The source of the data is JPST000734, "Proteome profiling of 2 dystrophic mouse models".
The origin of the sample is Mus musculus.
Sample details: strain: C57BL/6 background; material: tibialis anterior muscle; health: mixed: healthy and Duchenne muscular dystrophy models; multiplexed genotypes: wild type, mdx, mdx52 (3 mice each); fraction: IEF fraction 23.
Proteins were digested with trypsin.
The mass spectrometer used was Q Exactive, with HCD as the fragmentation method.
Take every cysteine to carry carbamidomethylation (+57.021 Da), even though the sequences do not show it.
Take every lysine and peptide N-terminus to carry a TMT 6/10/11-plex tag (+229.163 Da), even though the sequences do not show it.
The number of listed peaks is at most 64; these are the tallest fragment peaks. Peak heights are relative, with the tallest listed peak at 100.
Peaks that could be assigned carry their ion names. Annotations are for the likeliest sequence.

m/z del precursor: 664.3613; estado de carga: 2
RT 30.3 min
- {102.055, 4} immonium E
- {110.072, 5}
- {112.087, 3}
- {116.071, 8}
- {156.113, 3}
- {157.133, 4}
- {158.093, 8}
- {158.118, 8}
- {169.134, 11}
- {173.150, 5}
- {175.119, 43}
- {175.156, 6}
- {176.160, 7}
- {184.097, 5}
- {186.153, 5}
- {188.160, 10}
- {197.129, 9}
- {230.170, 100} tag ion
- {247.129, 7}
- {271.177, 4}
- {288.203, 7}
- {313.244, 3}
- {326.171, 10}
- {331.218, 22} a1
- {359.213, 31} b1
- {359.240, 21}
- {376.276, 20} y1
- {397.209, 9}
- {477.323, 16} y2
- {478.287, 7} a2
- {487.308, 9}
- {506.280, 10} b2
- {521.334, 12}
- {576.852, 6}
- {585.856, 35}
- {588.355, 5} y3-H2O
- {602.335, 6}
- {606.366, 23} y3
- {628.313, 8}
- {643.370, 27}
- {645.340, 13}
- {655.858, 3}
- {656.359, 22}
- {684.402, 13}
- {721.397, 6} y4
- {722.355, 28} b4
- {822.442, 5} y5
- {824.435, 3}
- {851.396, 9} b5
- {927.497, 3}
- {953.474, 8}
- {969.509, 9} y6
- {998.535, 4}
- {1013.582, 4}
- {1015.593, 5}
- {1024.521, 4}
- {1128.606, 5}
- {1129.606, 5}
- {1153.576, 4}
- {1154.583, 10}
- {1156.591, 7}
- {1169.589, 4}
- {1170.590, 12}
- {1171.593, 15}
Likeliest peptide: EFTDETK
Confidence: firm
Molecular formula: C53[13C]8H96N10[15N]2O20
Precursor error: +0.6 ppm
Matched intensity: 40%
Bonds covered: 6 of 6
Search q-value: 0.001
Species: Mus musculus